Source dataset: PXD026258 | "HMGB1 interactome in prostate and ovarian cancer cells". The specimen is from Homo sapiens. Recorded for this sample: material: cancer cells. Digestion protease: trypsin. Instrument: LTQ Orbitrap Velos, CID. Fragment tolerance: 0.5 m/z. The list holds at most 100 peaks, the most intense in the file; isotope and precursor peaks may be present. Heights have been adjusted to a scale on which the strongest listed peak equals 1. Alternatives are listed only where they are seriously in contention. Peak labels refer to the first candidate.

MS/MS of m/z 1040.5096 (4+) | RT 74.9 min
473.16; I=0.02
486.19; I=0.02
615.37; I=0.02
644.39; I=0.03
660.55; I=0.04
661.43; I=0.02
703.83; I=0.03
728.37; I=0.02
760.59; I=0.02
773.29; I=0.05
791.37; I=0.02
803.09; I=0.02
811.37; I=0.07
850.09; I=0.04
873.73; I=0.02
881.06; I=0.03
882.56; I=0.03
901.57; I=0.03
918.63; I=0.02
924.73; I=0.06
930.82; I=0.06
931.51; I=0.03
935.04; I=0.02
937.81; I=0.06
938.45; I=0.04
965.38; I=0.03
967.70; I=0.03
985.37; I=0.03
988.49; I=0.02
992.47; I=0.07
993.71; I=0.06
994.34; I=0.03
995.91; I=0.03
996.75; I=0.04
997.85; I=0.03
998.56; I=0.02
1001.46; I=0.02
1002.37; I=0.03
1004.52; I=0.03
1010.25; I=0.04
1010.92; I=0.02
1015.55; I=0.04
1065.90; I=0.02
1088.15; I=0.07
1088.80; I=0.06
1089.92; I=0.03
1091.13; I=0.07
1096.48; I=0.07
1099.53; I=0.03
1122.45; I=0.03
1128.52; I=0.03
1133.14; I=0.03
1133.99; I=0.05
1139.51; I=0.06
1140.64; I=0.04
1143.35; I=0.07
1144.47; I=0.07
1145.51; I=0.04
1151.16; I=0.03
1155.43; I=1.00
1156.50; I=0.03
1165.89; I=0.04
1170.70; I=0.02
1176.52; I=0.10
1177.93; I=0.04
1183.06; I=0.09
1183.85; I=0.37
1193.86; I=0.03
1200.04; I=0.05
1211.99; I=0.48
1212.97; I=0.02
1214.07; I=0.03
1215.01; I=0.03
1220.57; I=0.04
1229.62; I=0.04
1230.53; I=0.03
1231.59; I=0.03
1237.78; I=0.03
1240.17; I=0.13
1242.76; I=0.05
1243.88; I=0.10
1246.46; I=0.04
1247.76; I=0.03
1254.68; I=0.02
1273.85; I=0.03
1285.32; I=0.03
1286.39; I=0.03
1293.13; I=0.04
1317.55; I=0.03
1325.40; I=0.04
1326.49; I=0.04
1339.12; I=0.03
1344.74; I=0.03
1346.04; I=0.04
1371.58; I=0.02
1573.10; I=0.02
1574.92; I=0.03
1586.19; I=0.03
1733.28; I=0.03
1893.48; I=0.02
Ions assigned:
  486.19 b5-NH3
  773.29 y6
  901.57 y7
  1001.46 b9
  1015.55 y8
  1088.15 y19 2+
  1128.52 y9
  1229.62 y10
  1230.53 y10 iso1
  1242.76 b11
  1344.74 y11
  1371.58 b12
First choice: GMNEALEKQLQELEDKQNADISAMQDTINKLENELR
Certainty: 0.99
Modifications: none
Chemical formula: C172H288N50O65S2
Bond coverage: 10 of 35
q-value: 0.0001
Protein: Neurofilament light polypeptide (NEFL, P07196)
Location: 324-359
Protein's organism: Homo sapiens
Measured neutral mass: 4158.009 Da